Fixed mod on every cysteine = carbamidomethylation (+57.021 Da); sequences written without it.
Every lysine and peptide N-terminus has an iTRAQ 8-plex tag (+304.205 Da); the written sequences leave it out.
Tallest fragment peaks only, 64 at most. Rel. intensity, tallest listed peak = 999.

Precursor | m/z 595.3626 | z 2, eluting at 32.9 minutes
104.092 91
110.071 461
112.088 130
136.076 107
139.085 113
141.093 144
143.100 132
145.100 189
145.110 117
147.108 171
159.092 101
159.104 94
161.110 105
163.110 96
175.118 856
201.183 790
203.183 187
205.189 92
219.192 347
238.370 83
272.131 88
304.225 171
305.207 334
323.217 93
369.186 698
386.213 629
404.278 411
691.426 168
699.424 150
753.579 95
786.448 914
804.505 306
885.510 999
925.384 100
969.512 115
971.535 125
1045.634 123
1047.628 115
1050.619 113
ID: VSSLIPNR
ID confidence: highly likely
Modifications: only the fixed ones
Chemical formula: C45[13C]7H92N15[15N]O15
Monoisotopic mass: 1188.7133 Da
Precursor neutral mass: 1188.711 Da
Order not shown by the fragments: S3-L4, P6-N7
Labelled peaks:
mz,ion
786.448,y7+
175.118,y1+
369.186,y3-NH3+
386.213,y3+
404.278,b1+
804.505,b5+
691.426,b4+
699.424,y6+
112.088,immonium R-NH3
272.131,y2-NH3+

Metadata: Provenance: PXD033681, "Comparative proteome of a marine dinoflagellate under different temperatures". Species: Prorocentrum donghaiense. Conditions of this sample: material: cells; medium: K medium in filtered seawater (30 psu); itraq mix: 19, 22, 25 and 28 °C, two biological replicates each. Cleaved with trypsin. Mass spectrometer Q Exactive, fragmentation HCD.